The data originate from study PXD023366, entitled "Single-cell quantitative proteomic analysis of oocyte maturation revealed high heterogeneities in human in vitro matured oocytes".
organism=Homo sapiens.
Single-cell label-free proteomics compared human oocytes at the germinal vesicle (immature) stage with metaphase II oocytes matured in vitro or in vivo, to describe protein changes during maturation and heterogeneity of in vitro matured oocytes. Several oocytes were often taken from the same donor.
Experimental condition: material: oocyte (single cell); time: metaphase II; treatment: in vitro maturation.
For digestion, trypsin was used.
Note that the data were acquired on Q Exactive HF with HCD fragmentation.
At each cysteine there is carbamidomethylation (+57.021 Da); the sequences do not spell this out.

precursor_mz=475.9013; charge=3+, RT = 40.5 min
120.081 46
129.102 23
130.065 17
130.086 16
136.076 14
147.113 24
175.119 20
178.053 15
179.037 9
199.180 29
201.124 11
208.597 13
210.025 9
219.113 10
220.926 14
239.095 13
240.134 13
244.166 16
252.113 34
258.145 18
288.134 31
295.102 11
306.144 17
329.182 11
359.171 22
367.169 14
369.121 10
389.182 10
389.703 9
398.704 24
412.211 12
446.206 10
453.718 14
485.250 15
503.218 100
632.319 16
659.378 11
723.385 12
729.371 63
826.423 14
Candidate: RWCPPPFFYR
Confidence: confident
Elemental formula: C70H92N18O13S | Intensity explained: 42% | Backbone bonds with an ion: 6 of 9 | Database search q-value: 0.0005 | Protein: Y-box-binding protein 2 (YBX2, Q9Y2T7) | Protein positions: 222-231 | Taxon: Homo sapiens
Identified fragments: 120.081 imm(F), 136.076 imm(Y), 175.119 y(1), 252.113 b(3)²⁺, 389.182 b(6)-NH3²⁺, 485.250 y(3), 503.218 b(3), 632.319 y(4), 729.371 y(5), 826.423 y(6)